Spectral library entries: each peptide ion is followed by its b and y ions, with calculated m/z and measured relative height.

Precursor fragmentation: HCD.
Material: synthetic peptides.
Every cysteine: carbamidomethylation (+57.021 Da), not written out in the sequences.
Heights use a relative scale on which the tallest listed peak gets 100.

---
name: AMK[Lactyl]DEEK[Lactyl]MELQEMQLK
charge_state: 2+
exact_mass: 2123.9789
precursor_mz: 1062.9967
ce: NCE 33
mz: [147.113, 203.085, 260.197, 388.255, 403.201, 518.228, 519.296, 647.271, 648.339, 776.313, 776.397, 889.481, 976.429, 1018.524, 1107.470, 1149.564, 1236.512, 1349.680, 1478.723, 1607.766, 1722.792]
intensity: [23, 19, 31, 28, 64, 26, 64, 14, 47, 23, 67, 59, 16, 73, 6, 100, 8, 52, 28, 20, 32]
ion: ["y1", "b2", "y2", "y3", "b3", "b4", "y4", "b5", "y5", "b6", "y6", "y7", "b7", "y8", "b8", "y9", "b9", "y10", "y11", "y12", "y13"]

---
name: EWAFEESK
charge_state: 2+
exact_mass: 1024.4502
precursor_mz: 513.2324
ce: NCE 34
mz: [147.113, 234.145, 316.129, 320.153, 363.187, 492.230, 639.298, 710.336]
intensity: [35, 65, 5, 2, 33, 62, 73, 100]
ion: ["y1", "y2", "b2", "y5++", "y3", "y4", "y5", "y6"]

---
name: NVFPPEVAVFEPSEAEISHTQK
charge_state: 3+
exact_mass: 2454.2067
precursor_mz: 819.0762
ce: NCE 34
mz: [147.113, 214.119, 361.187, 376.219, 513.278, 600.310, 613.804, 713.394, 842.437, 913.474, 999.494, 1040.505, 1042.516, 1048.021, 1129.548, 1226.601, 1355.644, 1502.712, 1601.781, 1672.818]
intensity: [24, 100, 58, 20, 14, 46, 27, 27, 30, 32, 9, 12, 14, 67, 15, 92, 23, 40, 15, 11]
ion: ["y1", "b2", "b3", "y3", "y4", "y5", "y11++", "y6", "y7", "y8", "y18++", "b19++", "y9", "y19++", "y10", "y11", "y12", "y13", "y14", "y15"]

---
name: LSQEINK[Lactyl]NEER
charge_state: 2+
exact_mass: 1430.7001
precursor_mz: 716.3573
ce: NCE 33
mz: [175.119, 201.123, 304.162, 329.182, 374.185, 431.207, 433.204, 458.225, 487.749, 547.247, 571.309, 616.299, 659.815, 685.352, 747.363, 861.406, 885.468, 974.490, 1103.533, 1231.591, 1318.623]
intensity: [16, 6, 14, 6, 1, 2, 9, 20, 1, 29, 2, 2, 1, 1, 27, 100, 1, 67, 66, 16, 14]
ion: ["y1", "b2", "y2", "b3", "y5++", "y6++", "y3", "b4", "y7++", "y4", "b5", "y9++", "y10++", "b6", "y5", "y6", "b7", "y7", "y8", "y9", "y10"]

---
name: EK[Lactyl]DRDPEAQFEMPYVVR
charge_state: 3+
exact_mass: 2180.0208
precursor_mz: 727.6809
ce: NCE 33
mz: [175.119, 274.187, 317.190, 330.166, 358.664, 373.256, 382.710, 471.712, 507.230, 536.319, 571.260, 601.294, 633.372, 644.794, 709.315, 716.321, 764.412, 813.374, 893.455, 926.438, 942.416, 1013.453, 1040.523, 1141.512, 1168.582, 1239.619, 1288.580, 1417.623, 1548.663]
intensity: [50, 5, 19, 2, 2, 6, 3, 9, 9, 8, 12, 2, 100, 4, 2, 15, 50, 5, 50, 5, 26, 33, 56, 27, 7, 5, 3, 4, 2]
ion: ["y1", "y2", "y5++", "b2", "b5++", "y3", "y6++", "b7++", "b8++", "y4", "b9++", "b4", "y5", "b10++", "b11++", "b5", "y6", "b6", "y7", "y15++", "b7", "b8", "y8", "b9", "y9", "y10", "b10", "b11", "b12"]

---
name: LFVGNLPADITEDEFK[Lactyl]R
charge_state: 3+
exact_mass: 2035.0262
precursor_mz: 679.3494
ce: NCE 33
mz: [175.119, 261.160, 261.655, 360.228, 375.235, 417.250, 498.735, 522.303, 531.293, 644.377, 651.346, 696.836, 741.429, 766.373, 895.416, 927.493, 996.463, 1109.547, 1224.574, 1295.611, 1392.664]
intensity: [45, 40, 3, 4, 18, 3, 3, 40, 14, 33, 46, 9, 3, 87, 77, 16, 100, 15, 14, 10, 18]
ion: ["y1", "b2", "y3++", "b3", "y2", "b4", "y7++", "y3", "b5", "b6", "y4", "y11++", "b7", "y5", "y6", "b9", "y7", "y8", "y9", "y10", "y11"]

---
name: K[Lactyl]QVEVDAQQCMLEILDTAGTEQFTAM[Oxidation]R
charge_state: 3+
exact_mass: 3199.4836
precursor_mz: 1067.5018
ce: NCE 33
mz: [175.119, 322.154, 329.182, 393.191, 428.250, 494.239, 549.775, 557.293, 641.308, 656.361, 769.366, 771.388, 842.425, 898.409, 970.484, 999.456, 1056.478, 1098.543, 1127.515, 1228.563, 1343.590, 1456.674, 1698.800]
intensity: [59, 10, 58, 20, 47, 21, 26, 41, 27, 41, 28, 32, 25, 16, 32, 29, 100, 46, 47, 39, 37, 29, 16]
ion: ["y1", "y2", "b2", "y3", "b3", "y4", "b9++", "b4", "y5", "b5", "y6", "b6", "b7", "y7", "b8", "y8", "y9", "b9", "y10", "y11", "y12", "y13", "y15"]

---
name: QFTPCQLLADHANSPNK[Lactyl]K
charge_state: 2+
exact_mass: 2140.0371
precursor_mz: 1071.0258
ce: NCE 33
mz: [147.113, 276.134, 347.229, 377.182, 461.272, 558.325, 645.357, 754.397, 759.400, 830.437, 967.496, 1082.522, 1153.560, 1266.644, 1379.728]
intensity: [17, 56, 40, 52, 20, 100, 34, 20, 21, 42, 67, 23, 78, 33, 25]
ion: ["y1", "b2", "y2", "b3", "y3", "y4", "y5", "y13++", "y6", "y7", "y8", "y9", "y10", "y11", "y12"]